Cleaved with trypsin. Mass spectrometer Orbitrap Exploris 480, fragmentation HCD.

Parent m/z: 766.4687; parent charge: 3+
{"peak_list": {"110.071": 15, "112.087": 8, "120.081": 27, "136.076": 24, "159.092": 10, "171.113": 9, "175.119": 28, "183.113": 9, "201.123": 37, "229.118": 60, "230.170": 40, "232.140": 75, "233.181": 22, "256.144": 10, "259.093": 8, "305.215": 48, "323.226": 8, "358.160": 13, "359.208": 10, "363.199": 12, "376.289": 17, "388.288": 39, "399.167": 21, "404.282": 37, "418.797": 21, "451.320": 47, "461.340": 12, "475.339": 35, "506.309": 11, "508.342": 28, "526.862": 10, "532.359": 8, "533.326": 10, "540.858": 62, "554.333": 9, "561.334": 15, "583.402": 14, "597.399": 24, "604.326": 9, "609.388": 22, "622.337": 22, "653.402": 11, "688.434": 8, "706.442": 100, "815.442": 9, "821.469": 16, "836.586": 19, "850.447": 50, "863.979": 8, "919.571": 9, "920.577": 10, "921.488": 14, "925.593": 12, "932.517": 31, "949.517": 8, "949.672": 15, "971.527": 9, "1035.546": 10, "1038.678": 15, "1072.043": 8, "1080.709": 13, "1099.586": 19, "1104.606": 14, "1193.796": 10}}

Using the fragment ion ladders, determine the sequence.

Precursor: m/z 766.4687; charge: 3+; neutral mass: 2296.384 Da.

Beginning at water plus a proton (19.018), read the y ions from the C-terminus:
y1 451.320: +432.302 = K(+304.21)
y2 508.342: +57.022 = G
y3 609.388: +101.046 = T
y4 706.442: +97.054 = P
y5 821.469: +115.027 = D
y7 1104.606: +283.137 = possibly P + W
MH+ exceeds the last y ion by 1192.79, corresponding to a gap, not read here

Stepping through the b ions from the N-terminus, beginning from a proton (1.007):
b1 404.282: +403.275 = V with the terminal +304.21
b2 836.586: +432.304 = K(+304.21)
b3 949.672: +113.086 = L/I
b4 1080.709: +131.037 = M
b5 1193.796: +113.087 = L/I

These steps get as far as (tmtpro)-VK(tmtpro)LML<283.137>DPTGK(tmtpro), leaving the gaps open. L = Leu or Ile.

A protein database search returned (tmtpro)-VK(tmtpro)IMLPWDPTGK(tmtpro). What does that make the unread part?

Gap 283.137 -> PW (283.132)
Whole peptide: calculated 2296.380 Da, measured 2296.384.

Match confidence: secure
Annotated peaks: [(706.442, "y4"), (540.858, "b4++"), (305.215, "tag ion"), (451.320, "y1"), (404.282, "b1"), (475.339, "b3++"), (508.342, "y2"), (597.399, "b5++"), (609.388, "y3"), (399.167, "PWD internal"), (418.797, "b2++"), (836.586, "b2"), (376.289, "a1"), (821.469, "y5"), (949.672, "b3"), (1104.606, "y7"), (1080.709, "b4"), (1193.796, "b5"), (159.092, "W immonium"), (688.434, "y4-H2O")]